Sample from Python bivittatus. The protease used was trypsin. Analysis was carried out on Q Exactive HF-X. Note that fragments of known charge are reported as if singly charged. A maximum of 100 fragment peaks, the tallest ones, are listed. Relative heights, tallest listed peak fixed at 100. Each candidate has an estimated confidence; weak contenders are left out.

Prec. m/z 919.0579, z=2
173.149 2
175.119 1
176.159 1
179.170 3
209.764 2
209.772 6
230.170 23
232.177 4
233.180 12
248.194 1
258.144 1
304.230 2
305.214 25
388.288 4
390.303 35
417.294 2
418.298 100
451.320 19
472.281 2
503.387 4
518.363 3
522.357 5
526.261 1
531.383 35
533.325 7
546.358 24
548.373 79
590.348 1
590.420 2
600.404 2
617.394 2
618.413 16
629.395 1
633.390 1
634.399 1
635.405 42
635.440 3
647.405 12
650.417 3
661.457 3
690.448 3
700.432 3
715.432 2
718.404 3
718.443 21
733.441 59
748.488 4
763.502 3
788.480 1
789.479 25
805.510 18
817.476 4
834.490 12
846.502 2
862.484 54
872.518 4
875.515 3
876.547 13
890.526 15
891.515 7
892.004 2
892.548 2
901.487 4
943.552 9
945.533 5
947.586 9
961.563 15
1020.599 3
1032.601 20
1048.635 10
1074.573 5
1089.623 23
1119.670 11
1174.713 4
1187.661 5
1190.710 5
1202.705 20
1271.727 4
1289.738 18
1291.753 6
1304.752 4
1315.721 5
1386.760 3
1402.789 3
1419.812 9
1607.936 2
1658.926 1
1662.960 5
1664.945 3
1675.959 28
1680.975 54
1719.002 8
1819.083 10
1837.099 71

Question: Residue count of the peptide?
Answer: Residues: 13.

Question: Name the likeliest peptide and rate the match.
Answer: [+304.2071]-IQTAATAAGISPK[+304.2071]
Confidence: 99%

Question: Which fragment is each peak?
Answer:
m/z 258.14: GIS internal
m/z 305.21: tag ion
m/z 390.30: a(1)
m/z 418.30: b(1)
m/z 451.32: y(1)
m/z 518.36: a(2)
m/z 546.36: b(2)
m/z 548.37: y(2)
m/z 617.39: y(3)-H2O
m/z 629.40: b(3)-H2O
m/z 635.41: y(3)
m/z 647.41: b(3)
m/z 690.45: a(4)
m/z 700.43: b(4)-H2O
m/z 718.44: b(4)
m/z 748.49: y(4)
m/z 788.48: y(5)-NH3
m/z 789.48: b(5)
m/z 805.51: y(5)
m/z 872.52: b(6)-H2O
m/z 876.55: y(6)
m/z 890.53: b(6)
m/z 943.55: b(7)-H2O
m/z 947.59: y(7)
m/z 961.56: b(7)
m/z 1032.60: b(8)
m/z 1048.64: y(8)
m/z 1089.62: b(9)
m/z 1119.67: y(9)
m/z 1174.71: a(10)
m/z 1190.71: y(10)
m/z 1202.71: b(10)
m/z 1271.73: b(11)-H2O
m/z 1289.74: b(11)
m/z 1291.75: y(11)
m/z 1402.79: y(12)-NH3
m/z 1419.81: y(12)
m/z 1837.10: precursor

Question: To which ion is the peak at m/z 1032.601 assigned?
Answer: m/z 1032.601, ion b(8), the first 8 residues (IQTAATAA), charge 1+.

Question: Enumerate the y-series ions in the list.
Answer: y1, y2, y3, y4, y5, y6, y7, y8, y9, y10, y11 and y12.

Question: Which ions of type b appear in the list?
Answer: b1, b2, b3, b4, b5, b6, b7, b8, b9, b10 and b11.